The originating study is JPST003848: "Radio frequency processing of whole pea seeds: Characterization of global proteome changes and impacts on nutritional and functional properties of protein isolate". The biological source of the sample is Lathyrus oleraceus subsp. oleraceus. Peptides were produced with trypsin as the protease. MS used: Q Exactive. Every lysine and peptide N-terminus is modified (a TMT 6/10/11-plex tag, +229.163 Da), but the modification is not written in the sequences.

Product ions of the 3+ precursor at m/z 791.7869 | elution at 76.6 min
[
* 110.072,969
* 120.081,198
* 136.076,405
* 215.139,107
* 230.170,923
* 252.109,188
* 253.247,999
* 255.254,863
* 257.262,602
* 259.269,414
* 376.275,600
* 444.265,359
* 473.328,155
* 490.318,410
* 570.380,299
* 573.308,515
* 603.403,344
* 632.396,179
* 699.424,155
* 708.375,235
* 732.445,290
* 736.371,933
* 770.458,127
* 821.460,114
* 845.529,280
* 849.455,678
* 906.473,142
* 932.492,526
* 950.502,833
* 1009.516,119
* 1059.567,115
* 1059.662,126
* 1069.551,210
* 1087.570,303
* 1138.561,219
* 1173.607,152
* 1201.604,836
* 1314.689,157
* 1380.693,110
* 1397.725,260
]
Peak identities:
* 110.072 = imm(H)
* 136.076 = imm(Y)
* 215.139 = int. IT
* 230.170 = tag ion
* 252.109 = int. HN
* 376.275 = y1
* 444.265 = b2
* 490.318 = y2
* 573.308 = b3
* 603.403 = y3
* 708.375 = b10 2+
* 732.445 = y4
* 736.371 = b4
* 821.460 = b12 2+
* 845.529 = y5
* 849.455 = b5
* 932.492 = b6-H2O
* 950.502 = b6
* 1059.567 = a7
* 1059.662 = y7
* 1069.551 = b7-H2O
* 1087.570 = b7
* 1173.607 = a8
* 1201.604 = b8
* 1314.689 = b9
* 1397.725 = b10-H2O
Assignment: VDEYITHNLTLLEINK
Probability correct: 99%
Competing matches: -
Modified residues: only the fixed ones
Chemical formula: C102[13C]8H179N23[15N]2O32
Calculated monoisotopic mass: 2372.3357 Da
Mass error: +1.3 ppm
Bonds covered: 14 of 15
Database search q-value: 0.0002